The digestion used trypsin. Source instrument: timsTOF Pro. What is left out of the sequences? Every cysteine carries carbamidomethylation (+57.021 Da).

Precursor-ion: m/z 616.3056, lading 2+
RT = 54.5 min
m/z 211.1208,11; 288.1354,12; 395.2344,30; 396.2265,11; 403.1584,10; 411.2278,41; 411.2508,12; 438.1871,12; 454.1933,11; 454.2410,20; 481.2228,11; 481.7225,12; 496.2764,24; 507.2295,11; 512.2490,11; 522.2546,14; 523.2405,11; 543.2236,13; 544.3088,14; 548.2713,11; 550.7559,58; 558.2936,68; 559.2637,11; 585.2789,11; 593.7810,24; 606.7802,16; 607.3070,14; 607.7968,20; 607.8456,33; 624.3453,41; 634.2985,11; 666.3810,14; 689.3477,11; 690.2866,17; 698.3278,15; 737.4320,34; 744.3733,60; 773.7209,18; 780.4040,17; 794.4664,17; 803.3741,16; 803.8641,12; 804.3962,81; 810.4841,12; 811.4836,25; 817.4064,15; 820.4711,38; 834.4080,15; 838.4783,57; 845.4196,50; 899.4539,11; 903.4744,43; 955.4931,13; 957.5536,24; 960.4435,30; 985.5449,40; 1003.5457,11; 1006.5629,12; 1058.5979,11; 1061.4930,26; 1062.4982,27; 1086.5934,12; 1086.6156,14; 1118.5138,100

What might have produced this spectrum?
LGTDTWFYTK
Reliability: 99%

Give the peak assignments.
  1118.5138 y9
  558.2936 y4
  744.3733 y5
  550.7559 y9-H2O(2+)
  845.4196 y6
  411.2278 y3
  960.4435 y7
  1062.4982 y8 isotope
  1061.4930 y8
  607.7968 parent-NH3(2+)
  803.3741 b7-H2O
  403.1584 internal DTW

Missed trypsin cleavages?
Zero missed sites.

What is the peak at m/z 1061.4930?
m/z 1061.4930 is labelled y8, which refers to the last 8 residues (TDTWFYTK), charge 1+.

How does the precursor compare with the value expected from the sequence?
Theory gives m/z 616.3033; the error is then +3.7 ppm.

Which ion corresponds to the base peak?
Peak at m/z 1118.5138, assigned y9: the last 9 residues (GTDTWFYTK), charge 1+.